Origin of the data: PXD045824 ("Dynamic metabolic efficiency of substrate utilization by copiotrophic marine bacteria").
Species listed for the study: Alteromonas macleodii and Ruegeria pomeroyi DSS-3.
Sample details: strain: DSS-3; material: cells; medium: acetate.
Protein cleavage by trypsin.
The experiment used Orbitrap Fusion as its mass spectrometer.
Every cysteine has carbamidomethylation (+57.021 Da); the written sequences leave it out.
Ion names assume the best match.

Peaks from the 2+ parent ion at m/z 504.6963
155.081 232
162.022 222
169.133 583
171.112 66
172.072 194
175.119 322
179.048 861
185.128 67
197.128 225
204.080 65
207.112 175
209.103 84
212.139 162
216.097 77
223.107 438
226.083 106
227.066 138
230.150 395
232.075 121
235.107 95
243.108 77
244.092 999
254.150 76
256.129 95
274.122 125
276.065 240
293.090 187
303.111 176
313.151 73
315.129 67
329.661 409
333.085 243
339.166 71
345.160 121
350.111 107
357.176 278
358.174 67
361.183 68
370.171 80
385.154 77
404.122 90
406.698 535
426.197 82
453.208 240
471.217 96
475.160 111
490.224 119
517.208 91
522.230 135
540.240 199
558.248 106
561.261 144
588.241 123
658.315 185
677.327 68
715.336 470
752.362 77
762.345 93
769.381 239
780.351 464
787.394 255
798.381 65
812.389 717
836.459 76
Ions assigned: 179.048 y1 | 293.090 y2 | 350.111 y3 | 244.092 b2 | 357.176 b3 | 517.208 b4 | 588.241 b5 | 276.065 y2-17 | 333.085 y3-17 | 404.122 y4-17 | 475.160 y5-17 | 226.083 b2-18 | 227.066 b2-17 | 339.166 b3-18 | 216.097 a2 | 243.108 internal AGN | 303.111 internal CAA | 345.160 internal LCA
Peptide: DQLCAAGNC (0.99)
Modifications: only the fixed ones | Calculated monoisotopic mass: 1007.3801 Da | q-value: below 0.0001 | Measured neutral mass: 1007.378 Da | Order not fixed by the main ion series: D1-Q2